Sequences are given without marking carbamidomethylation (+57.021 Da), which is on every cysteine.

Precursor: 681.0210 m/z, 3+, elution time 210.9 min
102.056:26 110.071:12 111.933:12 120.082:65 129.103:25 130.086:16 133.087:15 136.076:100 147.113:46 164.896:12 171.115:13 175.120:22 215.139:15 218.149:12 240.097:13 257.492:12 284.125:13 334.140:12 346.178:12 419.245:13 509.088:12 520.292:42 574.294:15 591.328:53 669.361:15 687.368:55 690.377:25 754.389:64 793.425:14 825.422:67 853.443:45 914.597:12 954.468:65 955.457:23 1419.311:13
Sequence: PFTVEIVDSVEAYATMLR [99%]
Mods: none
Backbone bonds with an ion: 10 of 17
Observed mass: 2040.041 Da
Labelled peaks: 102.06 imm E, 120.08 imm F, 136.08 imm Y, 175.12 y1, 346.18 b3, 419.25 y3, 520.29 y4, 574.29 b5, 591.33 y5, 669.36 b6-H2O, 687.37 b6, 754.39 y6, 825.42 y7, 954.47 y8

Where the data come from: Species sampled: Homo sapiens. The digest was prepared with trypsin. How were the ions fragmented? By HCD.